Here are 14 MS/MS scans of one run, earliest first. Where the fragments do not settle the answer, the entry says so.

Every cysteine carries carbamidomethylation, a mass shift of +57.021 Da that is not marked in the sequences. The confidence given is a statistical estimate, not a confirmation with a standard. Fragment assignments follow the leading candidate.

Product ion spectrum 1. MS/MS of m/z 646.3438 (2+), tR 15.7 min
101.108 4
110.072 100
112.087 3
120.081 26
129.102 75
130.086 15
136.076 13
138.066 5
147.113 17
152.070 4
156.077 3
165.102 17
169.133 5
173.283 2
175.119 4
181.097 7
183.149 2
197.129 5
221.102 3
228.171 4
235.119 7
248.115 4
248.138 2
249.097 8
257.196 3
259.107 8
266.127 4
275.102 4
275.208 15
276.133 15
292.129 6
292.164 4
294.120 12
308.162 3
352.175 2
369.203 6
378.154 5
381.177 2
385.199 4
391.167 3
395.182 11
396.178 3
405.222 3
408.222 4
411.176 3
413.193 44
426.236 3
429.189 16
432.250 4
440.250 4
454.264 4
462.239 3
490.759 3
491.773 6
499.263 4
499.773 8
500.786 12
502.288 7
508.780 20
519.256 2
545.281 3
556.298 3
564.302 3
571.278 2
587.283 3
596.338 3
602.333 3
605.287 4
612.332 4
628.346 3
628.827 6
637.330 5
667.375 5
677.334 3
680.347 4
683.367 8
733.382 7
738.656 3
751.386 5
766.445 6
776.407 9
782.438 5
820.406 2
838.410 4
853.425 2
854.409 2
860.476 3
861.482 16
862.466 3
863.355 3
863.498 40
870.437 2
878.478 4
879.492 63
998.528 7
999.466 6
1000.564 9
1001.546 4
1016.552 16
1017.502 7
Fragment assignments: no assignments
Hits: none found

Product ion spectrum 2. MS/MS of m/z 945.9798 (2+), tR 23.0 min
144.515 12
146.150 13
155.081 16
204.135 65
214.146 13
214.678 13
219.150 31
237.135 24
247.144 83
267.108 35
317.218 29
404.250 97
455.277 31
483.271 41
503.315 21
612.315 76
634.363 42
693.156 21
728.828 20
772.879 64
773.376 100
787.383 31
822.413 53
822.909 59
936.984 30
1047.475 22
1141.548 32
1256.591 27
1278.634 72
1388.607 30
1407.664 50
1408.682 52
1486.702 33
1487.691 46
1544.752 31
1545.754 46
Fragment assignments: 204.135: y2 +GK | 317.218: y3 +L | 404.250: y4 +S | 503.315: y5 +V | 634.363: y6 +M | 1278.634: y12 | 1407.664: y13 +E | 1544.752: y14 +H | 772.879: y14^2+ | 822.413: y15^2+ +V | 247.144: b2 +FV | 483.271: b4 +VH | 612.315: b5 +E | 1141.548: b10 | 1256.591: b11 +D | 1486.702: b13 +MV | 787.383: b14^2+ +S | 219.150: a2 | 455.277: a4 | 237.135: VH internal | 267.108: HE internal | 773.376: y14^2+ M+1 | 822.909: y15^2+ M+1 | 1545.754: y14 M+1
Hits:
1. FVVHESGKQEDMVSLGK as its M+1 isotope | 99%
Share of listed intensity explained: 80%
Bonds covered: 10 of 16
Order not shown by the fragments: F1-V2, S6-E10, G16-K17

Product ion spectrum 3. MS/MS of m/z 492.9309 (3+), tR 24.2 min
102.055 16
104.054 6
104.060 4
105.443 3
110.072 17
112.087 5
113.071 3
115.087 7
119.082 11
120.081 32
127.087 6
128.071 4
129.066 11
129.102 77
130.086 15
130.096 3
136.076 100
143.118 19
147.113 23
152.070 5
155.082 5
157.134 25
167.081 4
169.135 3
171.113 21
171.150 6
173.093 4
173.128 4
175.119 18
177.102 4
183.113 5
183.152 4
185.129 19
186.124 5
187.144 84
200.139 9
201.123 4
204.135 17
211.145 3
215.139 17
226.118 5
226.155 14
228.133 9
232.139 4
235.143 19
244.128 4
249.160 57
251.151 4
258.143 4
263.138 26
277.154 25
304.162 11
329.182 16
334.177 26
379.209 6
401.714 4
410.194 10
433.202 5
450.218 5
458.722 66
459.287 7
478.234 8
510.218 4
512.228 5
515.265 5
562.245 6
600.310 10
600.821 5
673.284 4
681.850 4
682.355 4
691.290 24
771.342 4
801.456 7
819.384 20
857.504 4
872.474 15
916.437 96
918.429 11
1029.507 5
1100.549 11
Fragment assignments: 175.119: y1 +R | 304.162: y2 +E | 433.202: y3 +E | 562.245: y4 +E | 691.290: y5 +E | 819.384: y6 +K | 410.194: y6^2+ | 916.437: y7 +P | 458.722: y7^2+ | 1029.507: y8 +I | 515.265: y8^2+ | 1100.549: y9 +A | 600.310: y10^2+ +V | 681.850: y11^2+ +Y | 277.154: b2 +IY | 673.284: y5-H2O | 249.160: a2 | 334.177: YVA internal | 102.055: E immonium | 112.087: R-NH3 immonium | 136.076: Y immonium | 682.355: y11^2+ M+1
Hits:
1. IYVAIPKEEEER as its M+1 isotope | 99%
Share of listed intensity explained: 44%
Bonds covered: 11 of 11
Order not shown by the fragments: none

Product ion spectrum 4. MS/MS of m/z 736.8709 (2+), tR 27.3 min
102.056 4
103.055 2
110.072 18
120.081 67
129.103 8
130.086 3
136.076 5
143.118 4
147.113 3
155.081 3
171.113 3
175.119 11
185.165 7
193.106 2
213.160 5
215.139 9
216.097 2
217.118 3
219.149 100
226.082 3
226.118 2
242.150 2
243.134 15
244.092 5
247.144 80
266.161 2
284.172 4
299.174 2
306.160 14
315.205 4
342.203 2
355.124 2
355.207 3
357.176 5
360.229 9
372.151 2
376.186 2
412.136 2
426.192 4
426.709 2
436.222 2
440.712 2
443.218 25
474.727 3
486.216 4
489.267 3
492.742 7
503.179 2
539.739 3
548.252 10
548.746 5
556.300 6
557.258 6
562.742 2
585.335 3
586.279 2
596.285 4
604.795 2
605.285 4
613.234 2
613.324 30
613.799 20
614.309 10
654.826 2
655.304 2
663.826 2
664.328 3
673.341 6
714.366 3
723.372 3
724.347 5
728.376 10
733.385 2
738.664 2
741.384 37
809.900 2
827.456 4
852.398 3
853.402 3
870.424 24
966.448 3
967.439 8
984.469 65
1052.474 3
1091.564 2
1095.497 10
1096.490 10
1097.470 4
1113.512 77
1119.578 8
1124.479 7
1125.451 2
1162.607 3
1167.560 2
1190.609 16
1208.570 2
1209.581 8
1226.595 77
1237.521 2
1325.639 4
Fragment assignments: 175.119: y1 +R | 306.160: y2 +M | 443.218: y3 +H | 556.300: y4 +L | 613.324: y5 +G | 741.384: y6 +Q | 870.424: y7 +E | 984.469: y8 +N | 492.742: y8^2+ | 1113.512: y9 +E | 557.258: y9^2+ | 1226.595: y10 +I | 613.799: y10^2+ | 247.144: b2 +FV | 360.229: b3 +I | 489.267: b4 +E | 426.192: y3-NH3 | 724.347: y6-NH3 | 853.402: y7-NH3 | 426.709: y7-H2O^2+ | 966.448: y8-H2O | 967.439: y8-NH3 | 1095.497: y9-H2O | 1096.490: y9-NH3 | 548.252: y9-H2O^2+ | 548.746: y9-NH3^2+ | 1208.570: y10-H2O | 1209.581: y10-NH3 | 604.795: y10-H2O^2+ | 605.285: y10-NH3^2+ | 654.826: y11-NH3^2+ | 586.279: b5-NH3 | 219.149: a2 | 143.118: GL-CO internal | 171.113: GL internal | 185.165: VI-CO internal | 213.160: VI internal | 215.139: IE-CO internal | 216.097: EN-CO internal | 226.082: EN-H2O internal | 243.134: IE internal | 244.092: EN internal | 299.174: QGL internal | 342.203: VIE internal | 357.176: IEN internal | 372.151: NEQ internal | 486.216: IENE internal | 102.056: E immonium | 110.072: H immonium | 120.081: F immonium
Hits:
1. FVIENEQGLHMR | 99%
Share of listed intensity explained: 83%
Bonds covered: 10 of 11
Order not shown by the fragments: F1-V2

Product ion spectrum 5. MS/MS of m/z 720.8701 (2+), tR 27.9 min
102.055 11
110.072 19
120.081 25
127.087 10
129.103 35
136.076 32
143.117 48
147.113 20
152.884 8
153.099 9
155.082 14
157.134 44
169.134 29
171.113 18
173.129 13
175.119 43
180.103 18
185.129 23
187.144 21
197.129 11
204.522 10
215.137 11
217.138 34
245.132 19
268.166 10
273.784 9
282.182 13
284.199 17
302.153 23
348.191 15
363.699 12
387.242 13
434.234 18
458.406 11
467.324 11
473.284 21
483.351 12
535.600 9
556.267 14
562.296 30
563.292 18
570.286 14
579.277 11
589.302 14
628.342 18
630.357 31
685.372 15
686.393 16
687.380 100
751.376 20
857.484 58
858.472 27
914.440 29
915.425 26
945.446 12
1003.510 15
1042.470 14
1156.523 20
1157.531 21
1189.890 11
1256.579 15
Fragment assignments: 175.119: y1 +R | 473.284: y4 +QGL | 751.376: y6 +YD | 914.440: y7 +Y | 185.129: b2 +AI | 284.199: b3 +V | 157.134: a2 | 136.076: Y immonium
Hits:
1. AIVNQYYDQGLR as its M+1 isotope | 75%
2. AIVN(deam)QYYDQGLR | 10%
3. anything else | 15%
Either deamidation, or the instrument picked a heavier isotope.

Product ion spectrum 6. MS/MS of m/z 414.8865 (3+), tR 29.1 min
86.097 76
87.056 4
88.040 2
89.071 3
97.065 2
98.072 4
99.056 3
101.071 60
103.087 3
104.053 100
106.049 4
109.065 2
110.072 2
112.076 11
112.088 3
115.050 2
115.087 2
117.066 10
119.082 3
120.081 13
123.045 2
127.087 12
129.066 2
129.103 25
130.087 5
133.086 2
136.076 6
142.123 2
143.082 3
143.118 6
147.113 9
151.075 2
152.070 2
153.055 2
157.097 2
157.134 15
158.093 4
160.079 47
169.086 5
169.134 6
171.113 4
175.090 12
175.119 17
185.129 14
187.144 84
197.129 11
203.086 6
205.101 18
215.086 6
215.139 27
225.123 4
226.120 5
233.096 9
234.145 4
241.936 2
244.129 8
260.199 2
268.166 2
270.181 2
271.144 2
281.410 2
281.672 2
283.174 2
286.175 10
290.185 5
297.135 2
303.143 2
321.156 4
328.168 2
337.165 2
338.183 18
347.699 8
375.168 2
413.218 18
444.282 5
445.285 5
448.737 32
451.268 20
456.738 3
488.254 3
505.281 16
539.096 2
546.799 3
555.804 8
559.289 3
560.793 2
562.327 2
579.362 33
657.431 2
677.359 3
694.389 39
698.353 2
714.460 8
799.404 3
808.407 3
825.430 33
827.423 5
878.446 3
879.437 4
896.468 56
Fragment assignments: 175.119: y1 +R | 338.183: y2 +Y | 451.268: y3 +I | 579.362: y4 +K | 290.185: y4^2+ | 694.389: y5 +D | 347.699: y5^2+ | 825.430: y6 +M | 413.218: y6^2+ | 896.468: y7 +A | 448.737: y7^2+ | 505.281: y8^2+ +L | 555.804: y9^2+ +T | 233.096: b2 +MT | 158.093: y1-NH3 | 321.156: y2-NH3 | 281.672: y4-NH3^2+ | 677.359: y5-NH3 | 808.407: y6-NH3 | 879.437: y7-NH3 | 546.799: y9-H2O^2+ | 215.086: b2-H2O | 328.168: b3-H2O | 205.101: a2 | 157.134: LA-CO internal | 175.090: AM-CO internal | 185.129: LA internal | 187.144: TL-CO internal | 197.129: TL-H2O internal | 203.086: AM internal | 215.139: TL internal | 244.129: DK internal | 268.166: TLA-H2O internal | 286.175: TLA internal | 375.168: MDK internal | 488.254: MDKI internal | 86.097: L/I immonium | 88.040: D immonium | 104.053: M immonium | 112.088: R-NH3 immonium | 136.076: Y immonium
Hits:
1. MTLAMDKIYR as its M+1 isotope | 99%
Share of listed intensity explained: 69%
Bonds covered: 9 of 9
Order not shown by the fragments: none

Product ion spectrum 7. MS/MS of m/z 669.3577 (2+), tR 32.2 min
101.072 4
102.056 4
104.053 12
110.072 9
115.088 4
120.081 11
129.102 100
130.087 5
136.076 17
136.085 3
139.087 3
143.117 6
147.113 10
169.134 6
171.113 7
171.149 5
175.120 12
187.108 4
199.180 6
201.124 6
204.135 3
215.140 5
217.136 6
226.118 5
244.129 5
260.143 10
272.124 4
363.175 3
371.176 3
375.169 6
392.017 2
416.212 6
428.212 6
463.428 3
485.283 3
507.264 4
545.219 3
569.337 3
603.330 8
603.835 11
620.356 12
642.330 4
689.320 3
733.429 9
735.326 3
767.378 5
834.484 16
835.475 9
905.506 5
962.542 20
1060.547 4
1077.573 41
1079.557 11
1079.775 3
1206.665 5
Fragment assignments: 175.120: y1 +R | 507.264: y4 +NFA | 620.356: y5 +L | 733.429: y6 +I | 834.484: y7 +T | 905.506: y8 +A | 962.542: y9 +G | 1077.573: y10 +D | 603.330: y11^2+ +K | 260.143: b2 +MK | 375.169: b3 +D | 1060.547: y10-NH3 | 104.053: M immonium | 120.081: F immonium | 603.835: y11^2+ M+1
Hits:
1. MKDGATILNFAR as its M+1 isotope | 99%
Share of listed intensity explained: 37%
Bonds covered: 9 of 11
Order not shown by the fragments: N9-A11

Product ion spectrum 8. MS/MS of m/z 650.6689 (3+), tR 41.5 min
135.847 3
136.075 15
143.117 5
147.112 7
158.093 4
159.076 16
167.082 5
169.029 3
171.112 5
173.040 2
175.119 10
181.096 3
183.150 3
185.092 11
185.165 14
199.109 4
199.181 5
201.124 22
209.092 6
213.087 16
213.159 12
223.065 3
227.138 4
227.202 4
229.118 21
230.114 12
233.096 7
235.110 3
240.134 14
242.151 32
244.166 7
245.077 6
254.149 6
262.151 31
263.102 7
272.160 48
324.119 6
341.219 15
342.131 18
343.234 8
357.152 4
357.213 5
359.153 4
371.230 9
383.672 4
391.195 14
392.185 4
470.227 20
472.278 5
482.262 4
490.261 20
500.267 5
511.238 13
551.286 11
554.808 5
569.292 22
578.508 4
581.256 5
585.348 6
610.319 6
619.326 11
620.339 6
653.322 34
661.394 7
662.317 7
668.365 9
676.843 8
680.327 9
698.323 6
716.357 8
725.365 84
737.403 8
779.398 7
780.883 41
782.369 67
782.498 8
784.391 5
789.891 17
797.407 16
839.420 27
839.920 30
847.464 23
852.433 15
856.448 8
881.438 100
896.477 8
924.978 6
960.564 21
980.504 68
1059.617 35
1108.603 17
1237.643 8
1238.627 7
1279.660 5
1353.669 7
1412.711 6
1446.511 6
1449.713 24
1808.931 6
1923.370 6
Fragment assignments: 175.119: y1 +R | 262.151: y2 +S | 391.195: y3 +E | 490.261: y4 +V | 653.322: y5 +Y | 782.369: y6 +E | 881.438: y7 +V | 980.504: y8 +V | 1108.603: y9 +K | 554.808: y9^2+ | 1237.643: y10 +E | 619.326: y10^2+ | 676.843: y11^2+ +D | 1449.713: y12 +P | 725.365: y12^2+ | 789.891: y13^2+ +E | 839.420: y14^2+ +V | 159.076: b2 +TG | 272.160: b3 +I | 371.230: b4 +V | 500.267: b5 +E | 158.093: y1-NH3 | 610.319: y10-H2O^2+ | 716.357: y12-H2O^2+ | 780.883: y13-H2O^2+ | 254.149: b3-H2O | 482.262: b5-H2O | 1279.660: b12-NH3 | 244.166: a3 | 343.234: a4 | 472.278: a5 | 143.117: GI-CO internal | 171.112: GI internal | 185.092: PD-CO internal | 185.165: IV-CO internal | 201.124: VE-CO internal | 213.087: PD internal | 213.159: IV internal | 229.118: VE internal | 245.077: DE internal | 324.119: EPD-H2O internal | 342.131: EPD internal | 357.213: EKV internal | 470.227: PDEK internal | 569.292: PDEKV internal | 668.365: PDEKVV internal | 136.075: Y immonium | 839.920: y14^2+ M+1
Hits:
1. TGIVEPDEKVVEYVESR as its M+1 isotope | 99%
Share of listed intensity explained: 69%
Bonds covered: 15 of 16
Order not shown by the fragments: T1-G2

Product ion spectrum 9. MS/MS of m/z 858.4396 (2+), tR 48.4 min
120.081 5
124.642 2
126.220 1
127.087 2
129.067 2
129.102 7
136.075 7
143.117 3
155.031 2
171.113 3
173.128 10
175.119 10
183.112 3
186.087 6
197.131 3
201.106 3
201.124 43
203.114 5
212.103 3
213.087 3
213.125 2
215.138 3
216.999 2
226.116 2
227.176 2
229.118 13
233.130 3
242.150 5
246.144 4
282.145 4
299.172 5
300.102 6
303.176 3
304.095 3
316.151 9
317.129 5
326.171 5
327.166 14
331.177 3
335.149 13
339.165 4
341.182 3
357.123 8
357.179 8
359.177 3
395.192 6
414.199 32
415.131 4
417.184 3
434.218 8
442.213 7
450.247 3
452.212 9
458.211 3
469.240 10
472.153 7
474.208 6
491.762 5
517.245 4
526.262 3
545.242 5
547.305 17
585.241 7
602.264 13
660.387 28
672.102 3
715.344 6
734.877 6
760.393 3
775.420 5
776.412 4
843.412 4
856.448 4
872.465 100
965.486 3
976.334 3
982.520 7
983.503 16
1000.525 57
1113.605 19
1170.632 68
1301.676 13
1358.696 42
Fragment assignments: 175.119: y1 +R | 335.149: y2 +C | 434.218: y3 +V | 547.305: y4 +L | 660.387: y5 +I | 775.420: y6 +D | 872.465: y7 +P | 1000.525: y8 +Q | 1113.605: y9 +I | 1170.632: y10 +G | 1301.676: y11 +M | 1358.696: y12 +G | 229.118: b2 +DL | 357.179: b3 +Q | 414.199: b4 +G | 545.242: b5 +M | 602.264: b6 +G | 715.344: b7 +I | 843.412: b8 +Q | 982.520: y8-H2O | 983.503: y8-NH3 | 491.762: y8-H2O^2+ | 734.877: y13-H2O^2+ | 339.165: b3-H2O | 585.241: b6-NH3 | 201.124: a2 | 517.245: a5 | 143.117: GI-CO internal | 171.113: GI internal | 186.087: QG internal | 213.087: PD internal | 227.176: IL internal | 242.150: LQ internal | 299.172: LQG internal | 317.129: QGM internal | 326.171: PDI internal | 359.177: GMGI internal
Hits:
1. DLQGMGIQPDILVCR as its M+1 isotope | 99%
Share of listed intensity explained: 74%
Bonds covered: 13 of 14
Order not shown by the fragments: D1-L2

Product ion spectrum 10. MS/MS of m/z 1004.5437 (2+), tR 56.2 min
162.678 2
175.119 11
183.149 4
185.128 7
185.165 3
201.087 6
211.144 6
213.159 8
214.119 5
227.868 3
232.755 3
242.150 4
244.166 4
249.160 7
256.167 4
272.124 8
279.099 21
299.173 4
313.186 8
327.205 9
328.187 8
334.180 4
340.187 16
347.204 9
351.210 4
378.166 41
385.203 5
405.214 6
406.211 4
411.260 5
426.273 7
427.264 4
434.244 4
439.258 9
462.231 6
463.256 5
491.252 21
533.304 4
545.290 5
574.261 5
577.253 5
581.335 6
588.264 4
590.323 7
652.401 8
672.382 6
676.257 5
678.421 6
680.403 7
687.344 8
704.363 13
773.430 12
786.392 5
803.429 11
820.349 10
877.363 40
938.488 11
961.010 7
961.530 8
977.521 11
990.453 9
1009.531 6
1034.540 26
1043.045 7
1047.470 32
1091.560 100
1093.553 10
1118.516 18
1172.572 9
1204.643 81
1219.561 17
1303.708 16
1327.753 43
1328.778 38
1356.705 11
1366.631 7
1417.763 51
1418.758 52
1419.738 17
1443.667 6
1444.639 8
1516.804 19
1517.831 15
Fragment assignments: 175.119: y1 +R | 672.382: y7 | 773.430: y8 +T | 977.521: y10 +GF | 1034.540: y11 +G | 1091.560: y12 +G | 1204.643: y13 +I | 1303.708: y14 +V | 1417.763: y15 +N | 1516.804: y16 +V | 279.099: b2 +YD | 378.166: b3 +V | 491.252: b4 +L | 590.323: b5 +V | 704.363: b6 +N | 803.429: b7 +V | 687.344: b6-NH3 | 786.392: b7-NH3 | 463.256: a4 | 185.128: AI internal | 185.165: VL-CO internal | 213.159: VL internal | 214.119: VN internal | 242.150: GAI internal | 313.186: VNV internal | 327.205: LVN internal | 328.187: DVL internal | 426.273: VLVN internal | 1418.758: y15 M+1
Hits:
1. YDVLVNVIGGGFTGQAGAIR as its M+1 isotope | 99%
Share of listed intensity explained: 53%
Bonds covered: 12 of 19
Order not shown by the fragments: Y1-D2, G11-F12, G14-I19

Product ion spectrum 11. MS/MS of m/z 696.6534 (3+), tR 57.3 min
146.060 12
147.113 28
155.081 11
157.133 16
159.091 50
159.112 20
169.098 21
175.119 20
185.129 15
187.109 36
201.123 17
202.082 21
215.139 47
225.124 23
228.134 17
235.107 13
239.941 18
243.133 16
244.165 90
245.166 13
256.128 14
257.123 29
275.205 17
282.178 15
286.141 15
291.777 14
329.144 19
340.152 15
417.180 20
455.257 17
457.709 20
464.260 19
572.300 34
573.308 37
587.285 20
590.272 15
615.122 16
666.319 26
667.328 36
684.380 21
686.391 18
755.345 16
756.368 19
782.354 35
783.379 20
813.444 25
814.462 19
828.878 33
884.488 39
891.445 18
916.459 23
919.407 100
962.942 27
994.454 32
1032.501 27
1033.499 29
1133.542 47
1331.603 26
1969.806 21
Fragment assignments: 175.119: y1 +R | 667.328: y5 | 782.354: y6 +D | 919.407: y7 +H | 1032.501: y8 +I | 1133.542: y9 +T | 994.454: y17^2+ | 187.109: b2 +VS | 169.098: b2-H2O | 159.112: a2 | 202.082: SGG internal | 1033.499: y8 M+1
Hits:
1. VSGGM(ox)FLDMTIHDFDMVR as its M+1 isotope | 50%
2. VSGGMFLDM(ox)TIHDFDMVR as its M+1 isotope | 35%
The peaks do not settle the modification site.

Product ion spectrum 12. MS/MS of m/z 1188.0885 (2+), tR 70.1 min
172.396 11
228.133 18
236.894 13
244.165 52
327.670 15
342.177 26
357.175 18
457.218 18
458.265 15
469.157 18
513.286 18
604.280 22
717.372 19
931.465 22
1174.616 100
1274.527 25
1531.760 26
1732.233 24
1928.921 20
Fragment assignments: 244.165: y2 +PK | 458.265: y4 +VD | 1174.616: y10 | 228.133: b2 +NL | 342.177: b4 +GG | 357.175: NEI internal | 604.280: PDMIF internal
Hits:
1. NLGGIEEMNEIPDMIFIVDPK as its M+1 isotope | 55%
2. NLGGIEEMN(deam)EIPDMIFIVDPK | 30%
Either deamidation, or the instrument picked a heavier isotope.

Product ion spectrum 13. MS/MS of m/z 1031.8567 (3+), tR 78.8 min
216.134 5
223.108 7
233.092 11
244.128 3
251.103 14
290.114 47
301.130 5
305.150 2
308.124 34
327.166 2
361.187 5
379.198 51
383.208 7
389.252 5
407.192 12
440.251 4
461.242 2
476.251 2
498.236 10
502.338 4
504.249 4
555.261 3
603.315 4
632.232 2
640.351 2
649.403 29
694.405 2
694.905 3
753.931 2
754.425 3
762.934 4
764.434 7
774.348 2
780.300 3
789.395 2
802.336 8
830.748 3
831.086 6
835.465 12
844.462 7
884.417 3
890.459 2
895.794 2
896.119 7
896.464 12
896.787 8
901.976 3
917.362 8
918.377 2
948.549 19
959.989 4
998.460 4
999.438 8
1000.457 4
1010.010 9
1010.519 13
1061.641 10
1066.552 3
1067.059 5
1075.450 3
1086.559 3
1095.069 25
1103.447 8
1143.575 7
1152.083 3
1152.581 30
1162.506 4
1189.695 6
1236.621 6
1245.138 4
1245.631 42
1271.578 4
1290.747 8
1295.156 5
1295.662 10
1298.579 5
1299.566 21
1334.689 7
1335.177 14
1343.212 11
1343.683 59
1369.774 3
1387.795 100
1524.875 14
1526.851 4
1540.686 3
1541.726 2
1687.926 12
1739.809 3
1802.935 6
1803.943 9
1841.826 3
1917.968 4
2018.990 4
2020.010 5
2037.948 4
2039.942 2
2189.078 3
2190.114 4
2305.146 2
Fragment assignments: 389.252: y3 +TLR | 502.338: y4 +L | 649.403: y5 +F | 764.434: y6 +D | 835.465: y7 +A | 948.549: y8 +L | 1061.641: y9 +I | 1189.695: y10 +Q | 1290.747: y11 +T | 1387.795: y12 +P | 694.405: y12^2+ | 1524.875: y13 +H | 762.934: y13^2+ | 1687.926: y14 +Y | 844.462: y14^2+ | 1802.935: y15 +D | 901.976: y15^2+ | 1917.968: y16 +D | 1010.010: y17^2+ +T | 1066.552: y18^2+ +L | 1095.069: y19^2+ +G | 1152.581: y20^2+ +N(deam) | 1245.631: y21^2+ +W | 1295.156: y22^2+ +V | 1343.683: y23^2+ +P | 251.103: b2 +YS | 308.124: b3 +G | 407.192: b4 +V | 504.249: b5 +P | 603.315: b6 +V | 789.395: b7 +W | 1369.774: y12-H2O | 753.931: y13-H2O^2+ | 754.425: y13-NH3^2+ | 1086.559: y19-NH3^2+ | 1143.575: y20-H2O^2+ | 1236.621: y21-H2O^2+ | 1334.689: y23-H2O^2+ | 1335.177: y23-NH3^2+ | 233.092: b2-H2O | 290.114: b3-H2O | 223.108: a2 | 379.198: a4 | 476.251: a5 | 244.128: SGV internal | 301.130: YH internal | 327.166: PTQ internal | 383.208: PVW internal | 440.251: PTQI internal | 498.236: PVWN(deam) internal | 555.261: PVWN(deam)G internal | 694.905: y12^2+ M+1 | 1010.519: y17^2+ M+1 | 1067.059: y18^2+ M+1 | 1295.662: y22^2+ M+1 | 1803.943: y15 M+1
Hits:
1. YSGVPVWN(deam)GLTDDYHPTQILADFLTLR as its M+1 isotope | 90%
Share of listed intensity explained: 78%
Bonds covered: 23 of 26
Order not shown by the fragments: Y1-S2, T25-R27

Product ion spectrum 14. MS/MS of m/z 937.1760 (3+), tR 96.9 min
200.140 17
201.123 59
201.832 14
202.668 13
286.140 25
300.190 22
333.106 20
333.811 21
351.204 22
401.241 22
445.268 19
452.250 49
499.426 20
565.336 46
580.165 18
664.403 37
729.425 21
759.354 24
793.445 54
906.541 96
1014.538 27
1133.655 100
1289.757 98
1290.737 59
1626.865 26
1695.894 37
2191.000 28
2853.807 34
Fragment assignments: 351.204: y3 +GFK | 452.250: y4 +T | 565.336: y5 +L | 664.403: y6 +V | 793.445: y7 +E | 906.541: y8 +I | 1133.655: y10 +NL | 1289.757: y12 +GV | 1695.894: y16 | 201.123: b2 +SI | 300.190: b3 +V | 401.241: b4 +T | 729.425: b7 +TNL | 1014.538: b10 +VDA | 286.140: VDA internal
Hits:
1. SIVTTNLVDAVADGYGVNLIEVLTGFK as its M+1 isotope | 99%
Share of listed intensity explained: 70%
Bonds covered: 14 of 26
Order not shown by the fragments: S1-I2, T5-L7, V8-A10, A12-Y15, G16-V17, N18-L19, G25-K27

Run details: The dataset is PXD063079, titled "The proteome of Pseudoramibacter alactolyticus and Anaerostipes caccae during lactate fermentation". The study covers Anaerostipes caccae and Pseudoramibacter alactolyticus. Protease: trypsin. Run on Q Exactive, fragmented with HCD.